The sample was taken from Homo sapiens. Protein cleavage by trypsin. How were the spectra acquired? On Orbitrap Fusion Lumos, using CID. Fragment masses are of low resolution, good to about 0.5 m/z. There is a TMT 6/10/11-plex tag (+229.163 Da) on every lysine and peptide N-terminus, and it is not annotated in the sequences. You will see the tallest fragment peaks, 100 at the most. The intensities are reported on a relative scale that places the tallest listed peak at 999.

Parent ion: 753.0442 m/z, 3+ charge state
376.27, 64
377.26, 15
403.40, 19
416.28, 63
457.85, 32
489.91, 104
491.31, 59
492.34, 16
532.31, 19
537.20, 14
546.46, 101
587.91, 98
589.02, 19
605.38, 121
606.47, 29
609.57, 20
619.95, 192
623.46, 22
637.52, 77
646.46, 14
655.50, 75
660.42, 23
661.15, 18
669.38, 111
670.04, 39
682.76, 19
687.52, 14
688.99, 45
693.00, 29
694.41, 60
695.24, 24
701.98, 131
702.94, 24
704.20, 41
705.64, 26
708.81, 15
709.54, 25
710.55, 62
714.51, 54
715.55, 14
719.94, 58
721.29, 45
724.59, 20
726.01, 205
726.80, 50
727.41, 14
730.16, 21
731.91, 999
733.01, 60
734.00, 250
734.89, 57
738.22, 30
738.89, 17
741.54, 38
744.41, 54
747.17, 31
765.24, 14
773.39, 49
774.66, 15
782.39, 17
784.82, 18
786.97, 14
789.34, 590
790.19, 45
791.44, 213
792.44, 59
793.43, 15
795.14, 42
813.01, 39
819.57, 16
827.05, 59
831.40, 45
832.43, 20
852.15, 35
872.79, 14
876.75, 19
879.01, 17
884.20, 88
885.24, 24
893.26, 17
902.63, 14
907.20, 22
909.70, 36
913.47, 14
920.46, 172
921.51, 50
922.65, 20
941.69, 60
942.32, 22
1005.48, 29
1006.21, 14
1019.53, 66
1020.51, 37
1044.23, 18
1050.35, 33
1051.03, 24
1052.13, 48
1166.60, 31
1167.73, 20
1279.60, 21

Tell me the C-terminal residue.
K, that is, lysine.

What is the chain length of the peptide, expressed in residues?
Number of residues: 14.

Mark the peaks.
376.27 y1 +K, 491.31 y2 +D, 605.38 y3 +N, 791.44 y4 +W, 920.46 y5 +E, 1019.53 y6 +V, 1166.60 y7 +M(+15.99), 1279.60 y8 +L, 694.41 b4, 831.40 b5 +H, 489.91 b6(2+) +M(+15.99), 546.46 b7(2+) +L, 619.95 b8(2+) +M(+15.99), 669.38 b9(2+) +V, 734.00 b10(2+) +E, 827.05 b11(2+) +W, 884.20 b12(2+) +N, 377.26 y1 13C, 492.34 y2 13C, 606.47 y3 13C, 695.24 b4 13C, 792.44 y4 13C, 832.43 b5 13C, 921.51 y5 13C, 1020.51 y6 13C, 1167.73 y7 13C

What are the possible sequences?
TFTDHM(+15.99)LM(+15.99)VEWNDK
Conf.: 99%

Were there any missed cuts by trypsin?
None present.

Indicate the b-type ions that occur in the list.
b4, b5, b6, b7, b8, b9, b10, b11 and b12.

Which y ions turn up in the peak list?
y1, y2, y3, y4, y5, y6, y7 and y8.

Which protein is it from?
Branched-chain-amino-acid aminotransferase, mitochondrial (BCAT2, O15382), residues 60 to 73.